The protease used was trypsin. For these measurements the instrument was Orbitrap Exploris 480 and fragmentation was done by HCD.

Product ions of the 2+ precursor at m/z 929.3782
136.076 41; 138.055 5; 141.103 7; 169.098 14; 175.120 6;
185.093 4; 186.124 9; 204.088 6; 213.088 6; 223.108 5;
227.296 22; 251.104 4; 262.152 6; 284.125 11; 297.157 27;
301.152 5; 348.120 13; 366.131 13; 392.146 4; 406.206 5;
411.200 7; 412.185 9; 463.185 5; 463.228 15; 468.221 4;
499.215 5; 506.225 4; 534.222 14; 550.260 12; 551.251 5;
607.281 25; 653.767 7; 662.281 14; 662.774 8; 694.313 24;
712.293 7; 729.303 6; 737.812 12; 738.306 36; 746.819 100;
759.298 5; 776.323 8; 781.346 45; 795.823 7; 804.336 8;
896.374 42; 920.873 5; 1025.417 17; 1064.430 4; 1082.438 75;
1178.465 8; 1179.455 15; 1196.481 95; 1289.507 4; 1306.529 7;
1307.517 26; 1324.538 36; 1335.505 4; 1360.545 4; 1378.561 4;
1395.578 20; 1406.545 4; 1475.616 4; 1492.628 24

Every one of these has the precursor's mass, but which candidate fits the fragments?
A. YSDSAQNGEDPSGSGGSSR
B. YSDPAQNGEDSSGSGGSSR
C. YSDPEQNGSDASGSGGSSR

The answer is YSDPAQNGEDSSGSGGSSR, option B.

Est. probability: 99%
Ions assigned:
136.076	imm(Y)
141.103	int. PA-28
169.098	int. PA
175.120	y1
185.093	int. DP-28
213.088	int. DP
223.108	a2
251.104	b2
262.152	y2
284.125	int. DPA
297.157	int. PAQ
348.120	b3-18
366.131	b3
406.206	y4
411.200	int. PAQN
412.185	int. DPAQ
463.185	b4
463.228	y5
468.221	int. PAQNG
506.225	a5
534.222	b5
550.260	y6
607.281	y7
653.767	y14-18^2
662.281	b6
662.774	y14^2
694.313	y8
737.812	y16-18^2
738.306	y16-17^2
746.819	y16^2
759.298	b7-17
776.323	b7
781.346	y9
795.823	y17-17^2
804.336	y17^2
896.374	y10
920.873	prec-17^2
1025.417	y11
1064.430	y12-18
1082.438	y12
1178.465	y13-18
1179.455	y13-17
1196.481	y13
1306.529	y14-18
1307.517	y14-17
1324.538	y14
1378.561	y15-17
1395.578	y15
1475.616	y16-17
1492.628	y16